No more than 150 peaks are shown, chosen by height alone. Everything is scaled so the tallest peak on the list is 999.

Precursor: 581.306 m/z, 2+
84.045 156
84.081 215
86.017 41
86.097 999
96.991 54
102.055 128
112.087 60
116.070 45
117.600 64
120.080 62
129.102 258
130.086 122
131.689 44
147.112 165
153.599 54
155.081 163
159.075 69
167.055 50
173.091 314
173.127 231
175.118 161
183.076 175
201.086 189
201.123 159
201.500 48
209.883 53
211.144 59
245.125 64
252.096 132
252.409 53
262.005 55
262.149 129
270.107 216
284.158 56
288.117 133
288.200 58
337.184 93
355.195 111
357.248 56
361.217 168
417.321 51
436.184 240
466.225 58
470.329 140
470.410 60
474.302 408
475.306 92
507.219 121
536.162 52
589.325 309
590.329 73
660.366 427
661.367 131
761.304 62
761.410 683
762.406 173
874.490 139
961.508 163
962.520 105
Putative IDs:
1. EASLTADIVSR (confidence 0.99)
Chemical formula: C48H84N14O19 | Calculated monoisotopic mass: 1160.6037 Da | Matched intensity: 63% | Cleavages seen: 9 of 10 | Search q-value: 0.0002 | From protein: Putative membrane protein (NITMOv2_3347, A0A0K2GFV9) | Position in protein: 570-580 | Protein's organism: Nitrospira moscoviensis | Measured neutral mass: 1160.597 Da
Explained peaks: 84.045: immonium E-H2O | 86.097: immonium L/I | 102.055: a1 | 112.087: immonium R-NH3 | 159.075: int. AS | 173.091: a2 | 173.127: int. SL-CO | 175.118: y1 | 183.076: b2-H2O | 201.086: b2 | 201.123: int. SL | 245.125: y2-NH3 | 262.149: y2 | 270.107: b3-H2O | 288.117: b3 | 361.217: y3 | 474.302: y4 | 475.306: y4 iso1 | 589.325: y5 | 590.329: y5 iso1 | 660.366: y6 | 661.367: y6 iso1 | 761.410: y7 | 874.490: y8

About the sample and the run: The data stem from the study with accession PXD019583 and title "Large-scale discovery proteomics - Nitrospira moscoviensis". The sample is from Nitrospira moscoviensis. Sample details: run type: fraction series; strain: M-1; genome: NZ_CP011801.1; material: cells; medium: NOB mineral salts medium with nitrite; setting: membrane bioreactor, steady state; extract: soluble protein fraction, high pH reversed-phase fractionated; fraction: high pH fraction 2. Digestion: trypsin. The instrument in this experiment was Q Exactive.